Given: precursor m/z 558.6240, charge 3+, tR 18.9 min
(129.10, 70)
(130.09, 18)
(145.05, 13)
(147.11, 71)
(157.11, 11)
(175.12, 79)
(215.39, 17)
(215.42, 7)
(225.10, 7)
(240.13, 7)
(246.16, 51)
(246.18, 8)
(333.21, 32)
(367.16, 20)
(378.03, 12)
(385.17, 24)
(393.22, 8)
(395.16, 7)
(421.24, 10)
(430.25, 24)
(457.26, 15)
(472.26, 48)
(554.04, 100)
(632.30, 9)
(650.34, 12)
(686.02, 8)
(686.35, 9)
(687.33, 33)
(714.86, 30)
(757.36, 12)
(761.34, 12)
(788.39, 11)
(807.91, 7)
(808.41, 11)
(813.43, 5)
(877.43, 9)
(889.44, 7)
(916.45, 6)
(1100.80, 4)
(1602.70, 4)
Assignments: 175.12 is y1, 246.16 is y2, 632.30 is y5, 761.34 is y6, 889.44 is y7, 157.11 is b2^2, 393.22 is b6^2, 457.26 is b7^2, 650.34 is b10^2, 714.86 is b11^2
Candidates, best first:
* RRTLEEKEQEEAR, high, 99%
Mods: none
Precursor mass error: +0.5 ppm
Intensity explained: 28%
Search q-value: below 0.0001
Source protein: Probable ATP-dependent RNA helicase DDX23 (Ddx23, D3Z0M9)
Residues: 326-338
Order not fixed by the main ion series: T3-E6, Q9-E10

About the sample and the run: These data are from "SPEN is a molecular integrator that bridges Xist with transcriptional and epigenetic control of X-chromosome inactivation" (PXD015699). Species of origin: Mus musculus. Protease: trypsin. Which instrument and fragmentation? Q Exactive HF-X and HCD.